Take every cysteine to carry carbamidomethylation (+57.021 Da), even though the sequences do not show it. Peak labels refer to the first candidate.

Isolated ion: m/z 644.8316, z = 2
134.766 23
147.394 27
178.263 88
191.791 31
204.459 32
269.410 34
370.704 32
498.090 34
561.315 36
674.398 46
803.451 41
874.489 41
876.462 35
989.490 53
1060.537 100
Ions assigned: 561.32 y(5), 674.40 y(6), 803.45 y(7), 874.49 y(8), 989.49 y(9), 1060.54 y(10)
Putative peptide: EVADAEIAAFPR (confidence 99%)
Elemental formula: C57H89N15O19
Calculated mass: 1287.6459 Da
Cleavages seen: 6 of 11
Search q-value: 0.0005

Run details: Sample from Drosophila melanogaster. Sample details: strain: S2 cell line; material: cells; extract: anti-HA immunoprecipitate, in-gel digest. Cleavage enzyme: trypsin. Acquisition instrument: Orbitrap Fusion Lumos. These are deconvoluted peaks, so an ion of higher charge, the precursor included, can appear at its 1+ m/z.